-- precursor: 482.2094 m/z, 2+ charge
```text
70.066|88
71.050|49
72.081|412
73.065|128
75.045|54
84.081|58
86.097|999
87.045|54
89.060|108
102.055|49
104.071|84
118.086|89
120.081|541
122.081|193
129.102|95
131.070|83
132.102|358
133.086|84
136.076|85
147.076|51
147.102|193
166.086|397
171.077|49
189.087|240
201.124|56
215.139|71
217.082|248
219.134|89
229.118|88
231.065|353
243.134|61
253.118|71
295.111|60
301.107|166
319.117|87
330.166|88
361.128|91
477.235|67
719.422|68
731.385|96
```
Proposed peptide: SELFM(+15.99)SSF, 99%
Modified residues: oxidation on M5
Calculated mass: 962.4055 Da
Intensity explained: 46%
Taxon: Homo sapiens
Neutral mass: 962.404 Da
Residues whose order the peaks leave open: S1-E2, M5-S6
Peak assignments:
* 166.086 = y(1)
* 253.118 = y(2)
* 217.082 = b(2)
* 330.166 = b(3)
* 477.235 = b(4)
* 189.087 = a(2)
* 215.139 = internal-EL-CO
* 243.134 = internal-EL
* 295.111 = internal-FM(+15.99)
* 86.097 = imm(L/I)
* 102.055 = imm(E)
* 120.081 = imm(F)

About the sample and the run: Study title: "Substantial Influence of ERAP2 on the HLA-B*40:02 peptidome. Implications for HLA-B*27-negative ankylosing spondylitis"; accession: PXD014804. The biological material was derived from Homo sapiens. The sample: strain: HMy2.C1R transfected with HLA-B*40:02; material: B lymphoblastoid cells; extract: HLA class I-bound peptides (W6/32 immunoaffinity, acid elution). The spectra come from peptides that were not subjected to protease digestion. MS instrument: Q Exactive | fragmentation: HCD.